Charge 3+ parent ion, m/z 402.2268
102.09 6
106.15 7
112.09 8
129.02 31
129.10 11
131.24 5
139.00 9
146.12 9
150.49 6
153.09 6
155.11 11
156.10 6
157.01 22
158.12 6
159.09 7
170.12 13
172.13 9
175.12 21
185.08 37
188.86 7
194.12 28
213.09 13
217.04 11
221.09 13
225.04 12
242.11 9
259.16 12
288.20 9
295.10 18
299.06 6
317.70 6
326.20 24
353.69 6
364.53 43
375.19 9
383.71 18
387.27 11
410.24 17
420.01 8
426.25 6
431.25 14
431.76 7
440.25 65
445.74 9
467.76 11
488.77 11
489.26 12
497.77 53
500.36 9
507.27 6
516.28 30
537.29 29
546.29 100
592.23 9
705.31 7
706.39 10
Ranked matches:
1. IPDIDLIVIR and a calcium ion in place of two protons (+37.947 Da), position not fixed by the fragments: high
Protein match: Isocitrate dehydrogenase [NAD] subunit 1, mitochondrial (IDH1, P28834) | Position in protein: 131-140 | Protein's organism: Saccharomyces cerevisiae
Fragment annotation:
* 112.09 = R-NH3 immonium
* 175.12 = y1+
* 213.09 = int. PD
* 288.20 = y2+
* 364.53 = y9+++
* 375.19 = y6-NH3++
* 383.71 = y6++
* 387.27 = y3+
* 431.25 = y7-H2O++
* 440.25 = y7++
* 488.77 = y8-H2O++
* 489.26 = y8-NH3++
* 497.77 = y8++
* 500.36 = y4+
* 537.29 = y9-H2O++
* 546.29 = y9++
* 592.23 = b5+
* 705.31 = b6+

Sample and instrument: In terms of species, the sample is from Saccharomyces cerevisiae. The study screens AMPylated (and phosphorylated) proteins in yeast mitochondria from wild-type cells and cells lacking the SelO-family AMPylase Fmp40. Percoll-purified mitochondria from both strains were analysed label-free, alongside Trx3-myc pull-downs from both backgrounds. A role for Atp16 serine 29 modification in ATP synthase coupling was then tested with point mutants. Conditions of this sample: material: mitochondria; genotype: fmp40 deletion; method: Orbitrap Exploris 480, DDA positive mode. Protein cleavage by trypsin. Fragmentation method: HCD.